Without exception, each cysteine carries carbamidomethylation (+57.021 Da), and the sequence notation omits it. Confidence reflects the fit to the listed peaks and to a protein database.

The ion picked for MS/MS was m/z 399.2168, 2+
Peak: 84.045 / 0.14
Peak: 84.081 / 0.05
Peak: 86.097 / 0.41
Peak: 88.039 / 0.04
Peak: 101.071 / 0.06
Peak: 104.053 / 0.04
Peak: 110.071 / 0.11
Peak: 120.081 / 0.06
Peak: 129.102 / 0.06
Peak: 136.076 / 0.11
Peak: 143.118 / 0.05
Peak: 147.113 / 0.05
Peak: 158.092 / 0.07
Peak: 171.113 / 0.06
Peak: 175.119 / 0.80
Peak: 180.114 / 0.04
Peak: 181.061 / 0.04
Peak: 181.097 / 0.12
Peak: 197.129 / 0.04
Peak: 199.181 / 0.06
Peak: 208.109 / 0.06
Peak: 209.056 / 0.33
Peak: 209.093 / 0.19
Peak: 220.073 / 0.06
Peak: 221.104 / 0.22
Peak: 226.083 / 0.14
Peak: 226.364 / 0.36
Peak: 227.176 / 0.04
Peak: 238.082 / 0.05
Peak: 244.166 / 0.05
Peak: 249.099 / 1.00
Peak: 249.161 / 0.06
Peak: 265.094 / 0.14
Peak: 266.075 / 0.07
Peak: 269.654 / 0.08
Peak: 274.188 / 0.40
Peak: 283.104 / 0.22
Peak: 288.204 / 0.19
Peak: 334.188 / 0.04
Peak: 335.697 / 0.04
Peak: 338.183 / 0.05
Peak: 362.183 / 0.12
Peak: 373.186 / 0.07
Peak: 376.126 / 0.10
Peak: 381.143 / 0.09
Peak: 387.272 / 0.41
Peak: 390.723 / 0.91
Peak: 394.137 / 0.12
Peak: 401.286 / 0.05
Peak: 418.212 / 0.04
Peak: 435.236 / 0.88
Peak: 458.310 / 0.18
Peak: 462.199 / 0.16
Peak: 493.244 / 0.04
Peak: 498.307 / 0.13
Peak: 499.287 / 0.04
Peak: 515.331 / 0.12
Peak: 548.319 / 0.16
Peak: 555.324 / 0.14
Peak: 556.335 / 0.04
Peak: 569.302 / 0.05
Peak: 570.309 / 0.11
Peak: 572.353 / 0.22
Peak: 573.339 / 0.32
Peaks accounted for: a(1) = 84.045 | imm(L/I) = 86.097 | imm(Q) = 101.071 | y(1)-NH3 = 158.092 | y(1) = 175.119 | b(2)-NH3 = 209.056 | b(2) = 226.083 | b(3)-H2O = 265.094 | b(3)-NH3 = 266.075 | y(2) = 274.188 | b(3) = 283.104 | y(3) = 387.272 | b(4)-NH3 = 394.137 | y(4)-NH3 = 498.307 | y(4) = 515.331 | y(5)-NH3 = 555.324 | y(5) = 572.353
Sequences that fit: {"(-17.03)-QNGQLVR": 0.99}
Modifications: cyclisation to pyroglutamate on the N-terminus | Molecular formula: C33H56N12O11 | Precursor mass error: -0.1 ppm | Share of listed intensity explained: 37% | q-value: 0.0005 | Source protein: Mitochondrial fission factor (MFF, Q9GZY8) | Precursor neutral mass: 796.419 Da | Stretches of unproven order: Q1-N2

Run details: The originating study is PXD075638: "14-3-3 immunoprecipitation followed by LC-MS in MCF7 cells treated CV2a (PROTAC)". The biological material was derived from Homo sapiens. Sample conditions: strain: MCF7; material: cells; extract: pan-14-3-3 immunoprecipitation. Digestion enzyme: trypsin. Instrument used: Orbitrap Exploris 480. Fragmentation used: HCD.